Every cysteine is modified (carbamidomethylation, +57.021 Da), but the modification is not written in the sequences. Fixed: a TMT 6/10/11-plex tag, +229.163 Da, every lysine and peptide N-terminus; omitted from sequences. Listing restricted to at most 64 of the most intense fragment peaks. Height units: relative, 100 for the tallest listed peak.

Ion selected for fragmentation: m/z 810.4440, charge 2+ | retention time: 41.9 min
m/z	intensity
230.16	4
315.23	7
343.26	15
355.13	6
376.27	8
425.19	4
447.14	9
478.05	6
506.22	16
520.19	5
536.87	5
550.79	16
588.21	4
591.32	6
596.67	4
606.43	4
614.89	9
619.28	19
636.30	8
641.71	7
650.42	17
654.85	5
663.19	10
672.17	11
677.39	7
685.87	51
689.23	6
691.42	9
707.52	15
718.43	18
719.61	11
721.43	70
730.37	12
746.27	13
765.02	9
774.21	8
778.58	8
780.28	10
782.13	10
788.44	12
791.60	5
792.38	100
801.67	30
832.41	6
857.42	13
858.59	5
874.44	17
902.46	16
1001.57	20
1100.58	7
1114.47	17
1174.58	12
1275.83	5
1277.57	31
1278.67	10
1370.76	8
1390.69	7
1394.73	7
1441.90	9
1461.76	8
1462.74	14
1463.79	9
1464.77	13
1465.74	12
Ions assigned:
mz,ion
721.43,b11++
685.87,b10++
1277.57,y11
801.67,precursor-H2O++
1001.57,y9
619.28,b3
718.43,b4
1114.47,y10
874.44,b5
650.42,b9++
902.46,y8
506.22,b2
550.79,b7++
343.26,b1
857.42,b5-NH3
746.27,y7
719.61,b4 isotope
1278.67,y11 isotope
614.89,b8++
1441.90,b11
1370.76,b10
1100.58,b7
315.23,a1
591.32,a3
858.59,b5-NH3 isotope
520.19,y5
Peptide: LYLVRPEQAAAC 0.99
Formula: C69[13C]4H119N18[15N]O20S; Calculated mass: 1618.8704 Da; Mass error: +1.9 ppm; Share of listed intensity explained: 53%; Bond coverage: 10 of 11; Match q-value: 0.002; Specificity: one end was not made by the enzyme; Residues the ladder does not order: P6-E7

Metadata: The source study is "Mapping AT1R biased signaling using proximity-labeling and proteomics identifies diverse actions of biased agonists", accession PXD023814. Source organism: Homo sapiens. Recorded for this sample: material: cells (streptavidin-enriched proximity-labeled proteins); genotype: doxycycline-inducible AT1R-APEX overexpression; extract: biotin-streptavidin enrichment; method: TMT multiplexed labeling, Orbitrap. enzyme=trypsin. Dissociation method: CID. Fragment masses are of low resolution, good to about 0.5 m/z.